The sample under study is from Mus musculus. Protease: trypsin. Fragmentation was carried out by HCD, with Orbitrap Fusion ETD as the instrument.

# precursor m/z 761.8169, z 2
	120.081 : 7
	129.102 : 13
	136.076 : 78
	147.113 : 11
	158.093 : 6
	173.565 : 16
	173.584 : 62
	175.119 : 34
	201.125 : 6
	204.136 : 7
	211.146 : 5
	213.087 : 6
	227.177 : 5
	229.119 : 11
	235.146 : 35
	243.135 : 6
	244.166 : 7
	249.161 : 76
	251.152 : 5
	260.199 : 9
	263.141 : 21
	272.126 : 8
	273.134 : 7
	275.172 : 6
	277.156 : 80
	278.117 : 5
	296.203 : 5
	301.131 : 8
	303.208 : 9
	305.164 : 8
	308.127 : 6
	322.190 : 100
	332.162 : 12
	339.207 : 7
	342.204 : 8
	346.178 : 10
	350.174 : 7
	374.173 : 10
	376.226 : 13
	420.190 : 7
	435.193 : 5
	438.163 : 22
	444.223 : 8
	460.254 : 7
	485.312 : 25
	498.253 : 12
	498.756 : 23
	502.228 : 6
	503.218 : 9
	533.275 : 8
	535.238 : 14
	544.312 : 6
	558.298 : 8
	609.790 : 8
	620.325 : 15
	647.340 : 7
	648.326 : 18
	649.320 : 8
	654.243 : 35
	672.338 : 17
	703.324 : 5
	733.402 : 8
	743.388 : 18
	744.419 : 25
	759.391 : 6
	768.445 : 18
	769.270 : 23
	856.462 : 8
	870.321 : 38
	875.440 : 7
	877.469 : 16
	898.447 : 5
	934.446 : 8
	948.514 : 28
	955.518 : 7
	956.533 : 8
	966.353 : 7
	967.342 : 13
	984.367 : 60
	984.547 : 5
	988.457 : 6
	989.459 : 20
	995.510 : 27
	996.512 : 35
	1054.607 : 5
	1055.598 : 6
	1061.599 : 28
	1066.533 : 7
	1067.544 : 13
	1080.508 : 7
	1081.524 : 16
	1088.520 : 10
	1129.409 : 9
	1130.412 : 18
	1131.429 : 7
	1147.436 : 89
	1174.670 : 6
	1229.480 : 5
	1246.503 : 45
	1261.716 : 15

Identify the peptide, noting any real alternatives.
LYVYNTDTDNC[Methylthio]R (prob. 0.99)

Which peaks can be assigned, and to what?
136.076 → imm. Y
158.093 → y1-NH3
175.119 → y1
249.161 → a2
277.156 → b2
376.226 → b3
438.163 → y3
654.243 → y5
769.270 → y6
870.321 → y7
966.353 → y8-H2O
967.342 → y8-NH3
984.367 → y8
1129.409 → y9-H2O
1130.412 → y9-NH3
1147.436 → y9
1229.480 → y10-NH3
1246.503 → y10
Probable co-eluting peptide: VYSILASTLKDEGK/2 at m/z 762.42, with y2 204.136, b2 263.141, b3 350.174, y8 877.469, y9 948.514, y10 1061.599, y12 1261.716